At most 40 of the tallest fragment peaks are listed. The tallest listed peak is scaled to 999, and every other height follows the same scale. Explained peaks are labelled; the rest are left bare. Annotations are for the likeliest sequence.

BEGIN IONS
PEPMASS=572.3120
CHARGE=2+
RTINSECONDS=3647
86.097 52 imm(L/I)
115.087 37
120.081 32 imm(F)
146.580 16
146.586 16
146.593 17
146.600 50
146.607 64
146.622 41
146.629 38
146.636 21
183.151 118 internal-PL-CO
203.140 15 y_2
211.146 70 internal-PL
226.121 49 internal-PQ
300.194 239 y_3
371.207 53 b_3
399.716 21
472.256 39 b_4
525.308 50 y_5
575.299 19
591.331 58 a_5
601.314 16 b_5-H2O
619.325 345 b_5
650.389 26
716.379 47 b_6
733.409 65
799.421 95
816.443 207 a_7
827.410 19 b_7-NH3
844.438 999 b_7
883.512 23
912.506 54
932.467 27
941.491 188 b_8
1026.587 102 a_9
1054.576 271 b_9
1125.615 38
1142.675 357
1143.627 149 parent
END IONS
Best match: RVDTFPQPLA, secure
Mods: none; Molecular formula: C52H82N14O15; Theoretical neutral mass: 1142.6084 Da; Precursor error: +0.9 ppm; Bond coverage: 7 of 9; Neutral mass: 1142.609 Da; Order taken from the database: R1-D3

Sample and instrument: This sample is of Homo sapiens origin. HLA-I complexes from SK-N-MC/HLA-A*02:01 cells were immunoprecipitated (bb7.2 then w6/32) and acid-eluted. Peptides were fractionated on monolithic C18 RP-HPLC into pools, then analysed label-free on an Orbitrap Fusion. Conditions of this sample: run type: fraction series; strain: SK-N-MC expressing HLA-A*02:01; material: cells; health: Ewing sarcoma; treatment: untreated; extract: HLA class I peptides (bb7.2 immunoprecipitation); fraction: 10. The peptides went into the measurement without being digested by a protease. What were the spectra measured on? Orbitrap Fusion.